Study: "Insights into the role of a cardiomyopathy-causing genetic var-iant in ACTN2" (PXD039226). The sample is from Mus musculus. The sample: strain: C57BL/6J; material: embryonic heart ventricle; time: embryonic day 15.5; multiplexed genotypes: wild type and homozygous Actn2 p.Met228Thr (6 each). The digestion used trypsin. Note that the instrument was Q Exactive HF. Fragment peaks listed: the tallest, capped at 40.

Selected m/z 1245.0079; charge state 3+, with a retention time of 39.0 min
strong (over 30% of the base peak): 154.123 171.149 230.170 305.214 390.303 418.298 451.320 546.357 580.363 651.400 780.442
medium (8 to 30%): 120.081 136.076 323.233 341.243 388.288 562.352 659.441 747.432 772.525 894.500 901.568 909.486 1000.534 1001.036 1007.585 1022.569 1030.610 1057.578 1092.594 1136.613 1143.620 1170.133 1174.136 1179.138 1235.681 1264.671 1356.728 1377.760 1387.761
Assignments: 451.320 -> y1+ +K[TMTpro], 580.363 -> y2+ +E, 651.400 -> y3+ +A, 780.442 -> y4+ +E, 909.486 -> y5+ +E, 1022.569 -> y6+ +L, 1136.613 -> y7+ +N, 1264.671 -> y8+ +Q, 1377.760 -> y9+ +L, 418.298 -> b1+ +[TMTpro]-I, 546.357 -> b2+ +Q, 659.441 -> b3+ +L, 772.525 -> b4+ +L, 901.568 -> b5+ +E, 1030.610 -> b6+ +E, 1387.761 -> b9+ +ELD, 1000.534 -> b14++, 1092.594 -> b16++ +LA, 562.352 -> y2-H2O+, 1170.133 -> b18-NH3++, 390.303 -> a1+, 305.214 -> tag ion, 1001.036 -> b14++ isotope
Proposed peptides:
1) [TMTpro]-IQLLEEELDRAQEQLATALQNLEEAEK[TMTpro] (very high, 99%)
Mods: a TMTpro tag on the N-terminus and a TMTpro tag on K27 | Theoretical neutral mass: 3732.0078 Da | Intensity explained: 66% | Source protein: Tropomyosin alpha-4 chain (Tpm4, Q6IRU2) | Taxon: Mus musculus | Order not shown by the fragments: E7-D9, R10-Q14, L15-A16, T17-A18